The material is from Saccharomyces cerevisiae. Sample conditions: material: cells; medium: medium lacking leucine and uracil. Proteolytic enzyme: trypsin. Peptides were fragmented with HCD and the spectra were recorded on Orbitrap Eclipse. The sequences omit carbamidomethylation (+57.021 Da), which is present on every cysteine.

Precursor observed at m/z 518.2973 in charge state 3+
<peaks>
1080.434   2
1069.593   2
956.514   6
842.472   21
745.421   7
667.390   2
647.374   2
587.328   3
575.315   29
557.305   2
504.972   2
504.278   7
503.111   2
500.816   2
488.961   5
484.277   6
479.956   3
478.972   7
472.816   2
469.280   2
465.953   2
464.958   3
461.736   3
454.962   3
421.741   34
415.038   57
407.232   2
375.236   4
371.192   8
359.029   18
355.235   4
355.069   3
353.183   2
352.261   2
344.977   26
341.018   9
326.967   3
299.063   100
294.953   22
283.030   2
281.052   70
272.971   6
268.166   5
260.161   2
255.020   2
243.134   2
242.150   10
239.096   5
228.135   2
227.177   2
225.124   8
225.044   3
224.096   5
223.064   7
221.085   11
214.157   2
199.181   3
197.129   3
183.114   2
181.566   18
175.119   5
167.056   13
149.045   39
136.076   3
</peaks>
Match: [Acetyl]-SLQLLNPK[Acetyl]AESLR
Confidence: confident, 99%
Precursor mass error: +5.2 ppm
Backbone bonds with an ion: 10 of 12
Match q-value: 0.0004
Source protein: T-complex protein 1 subunit zeta (CCT6, P39079)
Residues: 2-14
Taxon: Saccharomyces cerevisiae
Precursor neutral mass: 1551.870 Da
Residues the ladder does not order: S1-L2, S11-L12
Interpreted peaks: {"y1+": 175.119, "b2-H2O+": 225.124, "b2+": 243.134, "b3-H2O+": 353.183, "internal-LQL": 355.235, "b3+": 371.192, "y3+": 375.236, "y7++": 421.741, "internal-QLLN": 469.280, "b4+": 484.277, "y4+": 504.278, "y5-H2O+": 557.305, "y5+": 575.315, "y6+": 745.421, "y7+": 842.472, "y8+": 956.514, "y9+": 1069.593}